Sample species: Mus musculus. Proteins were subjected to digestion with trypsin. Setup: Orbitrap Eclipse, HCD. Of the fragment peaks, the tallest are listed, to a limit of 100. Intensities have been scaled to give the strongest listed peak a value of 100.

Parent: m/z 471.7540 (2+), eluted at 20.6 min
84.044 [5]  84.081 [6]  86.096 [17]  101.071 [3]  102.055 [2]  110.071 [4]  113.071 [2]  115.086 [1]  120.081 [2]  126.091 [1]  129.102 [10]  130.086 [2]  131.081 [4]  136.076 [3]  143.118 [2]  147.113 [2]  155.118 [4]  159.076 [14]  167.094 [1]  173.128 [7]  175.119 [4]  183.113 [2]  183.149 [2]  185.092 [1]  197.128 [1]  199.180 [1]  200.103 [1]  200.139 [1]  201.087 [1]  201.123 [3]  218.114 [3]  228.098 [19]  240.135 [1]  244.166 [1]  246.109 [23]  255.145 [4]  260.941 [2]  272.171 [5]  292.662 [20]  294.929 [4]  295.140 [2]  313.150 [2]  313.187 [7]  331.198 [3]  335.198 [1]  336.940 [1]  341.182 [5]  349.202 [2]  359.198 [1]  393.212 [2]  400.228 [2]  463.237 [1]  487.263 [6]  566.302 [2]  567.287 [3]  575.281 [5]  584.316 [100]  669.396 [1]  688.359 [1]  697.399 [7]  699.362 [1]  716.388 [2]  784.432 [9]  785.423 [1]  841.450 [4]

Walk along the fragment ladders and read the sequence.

From precursor m/z 471.7540 and charge 2+, the neutral mass comes to 941.493 Da.

y series from the C-terminal end, starting value H2O + H+ (19.018):
y1 175.119: +156.101 = R
y2 272.171: +97.052 = P
y3 400.228: +128.057 = Q
y4 487.263: +87.035 = S
y5 584.316: +97.053 = P
y6 697.399: +113.083 = L/I
y7 784.432: +87.033 = S
y8 841.450: +57.018 = G
Taking the last y ion from MH+ leaves 101.05 = T

b ladder, read from the N-terminal end, beginning with a proton (1.007):
b2 159.076: +158.069 = a gap that may be A + S, or G + T (this step gives no order)
b3 246.109: +87.033 = S

For the matched peptide, TGSLPSQPR, the calculated mass is 941.493 Da. Caveat: nothing in these steps tells L from I.

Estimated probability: 0.99
Peak labels: 84.044: imm Q-NH3, 86.096: imm L/I, 101.071: imm Q, 131.081: a2+, 159.076: b2+, 173.128: SL-CO internal, 175.119: y1+, 183.113: SL-H2O internal, 185.092: PS internal, 201.123: SL internal, 218.114: a3+, 228.098: b3-H2O+, 246.109: b3+, 255.145: y2-NH3+, 272.171: y2+, 292.662: y5++, 295.140: PSQ-H2O internal, 313.150: PSQ internal, 341.182: b4-H2O+, 349.202: y6++, 400.228: y3+, 463.237: precursor-NH3++, 487.263: y4+, 566.302: y5-H2O+, 567.287: y5-NH3+, 584.316: y5+, 697.399: y6+, 784.432: y7+, 841.450: y8+